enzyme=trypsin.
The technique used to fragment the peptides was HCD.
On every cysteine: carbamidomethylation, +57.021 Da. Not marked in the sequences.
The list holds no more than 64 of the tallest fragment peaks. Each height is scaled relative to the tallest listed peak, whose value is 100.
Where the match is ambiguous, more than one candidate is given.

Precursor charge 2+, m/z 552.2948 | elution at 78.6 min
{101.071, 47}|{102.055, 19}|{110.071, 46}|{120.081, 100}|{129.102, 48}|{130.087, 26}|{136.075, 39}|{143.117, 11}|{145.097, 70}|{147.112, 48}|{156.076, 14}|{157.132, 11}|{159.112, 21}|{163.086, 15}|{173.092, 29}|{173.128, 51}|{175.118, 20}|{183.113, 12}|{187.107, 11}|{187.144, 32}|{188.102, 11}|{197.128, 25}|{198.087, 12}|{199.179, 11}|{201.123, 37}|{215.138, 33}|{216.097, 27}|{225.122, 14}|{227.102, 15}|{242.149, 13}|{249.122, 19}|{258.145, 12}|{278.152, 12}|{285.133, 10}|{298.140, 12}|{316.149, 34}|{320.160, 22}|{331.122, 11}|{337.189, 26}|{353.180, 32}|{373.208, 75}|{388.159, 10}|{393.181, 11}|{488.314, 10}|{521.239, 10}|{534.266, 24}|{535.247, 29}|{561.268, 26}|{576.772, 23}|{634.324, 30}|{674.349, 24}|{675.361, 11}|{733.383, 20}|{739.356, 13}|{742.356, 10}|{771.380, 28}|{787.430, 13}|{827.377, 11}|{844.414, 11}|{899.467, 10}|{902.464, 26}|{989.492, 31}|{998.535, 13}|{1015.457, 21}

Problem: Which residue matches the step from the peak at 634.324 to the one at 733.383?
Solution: The separation is 99.059, consistent with valine (V) at residue mass 99.068.

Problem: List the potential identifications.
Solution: ELQVLQDMK (confidence 98%)

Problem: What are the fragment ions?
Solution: 147.112: y1 +K | 278.152: y2 +M | 393.181: y3 +D | 521.239: y4 +Q | 634.324: y5 +L | 733.383: y6 +V | 129.102: y1-H2O | 130.087: y1-NH3 | 844.414: y7-NH3 | 225.122: b2-H2O | 353.180: b3-H2O | 102.055: a1 | 215.138: a2 | 101.071: immonium Q
Probably co-isolated: ISDLIGMPEK, 2+, precursor 551.79. Ions: 201.123: b2 | 316.149: b3 | 373.208: y3 | 561.268: y5 | 674.349: y6 | 902.464: y8 | 989.492: y9